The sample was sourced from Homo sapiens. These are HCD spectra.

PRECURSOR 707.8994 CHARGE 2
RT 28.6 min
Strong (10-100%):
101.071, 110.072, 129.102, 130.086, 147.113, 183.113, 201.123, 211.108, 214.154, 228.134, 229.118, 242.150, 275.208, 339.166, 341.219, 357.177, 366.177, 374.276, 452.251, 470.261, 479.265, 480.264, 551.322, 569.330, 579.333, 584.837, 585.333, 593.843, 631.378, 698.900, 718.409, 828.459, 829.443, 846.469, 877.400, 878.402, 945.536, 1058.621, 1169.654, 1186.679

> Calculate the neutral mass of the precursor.
The calculation (m/z − 1.00728) × 2 returns 1413.784 Da.

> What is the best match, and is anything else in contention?
Q(+0.98)VQLVQSGAEVKK
Probability: 99%

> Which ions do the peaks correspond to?
  101.071 immonium Q
  129.102 y(1)-H2O
  130.086 y(1)-NH3
  147.113 y(1)
  201.123 a(2)
  211.108 b(2)-H2O
  214.154 int(QL-CO)
  228.134 int(VQ)
  229.118 b(2)
  242.150 int(QL)
  275.208 y(2)
  339.166 b(3)-H2O
  341.219 int(VQL)
  357.177 b(3)
  374.276 y(3)
  452.251 b(4)-H2O
  470.261 b(4)
  551.322 b(5)-H2O
  569.330 b(5)
  584.837 y(11)-H2O++
  585.333 y(11)-NH3++
  593.843 y(11)++
  631.378 y(6)
  698.900 parent-H2O++
  718.409 y(7)
  828.459 y(8)-H2O
  829.443 y(8)-NH3
  846.469 y(8)
  945.536 y(9)
  1058.621 y(10)
  1169.654 y(11)-NH3
  1186.679 y(11)

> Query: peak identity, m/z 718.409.
m/z 718.409 corresponds to y(7), i.e. the last 7 residues (SGAEVKK), charge 1+.

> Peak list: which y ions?
y1, y2, y3, y6, y7, y8, y9, y10 and y11.

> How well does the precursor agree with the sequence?
Computed m/z 707.8986, giving +1.1 ppm error.

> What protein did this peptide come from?
Immunoglobulin heavy variable 1-69D (IGHV1-69D, A0A0B4J2H0), residues 20 to 32; it is shared, with other genes numbering 7.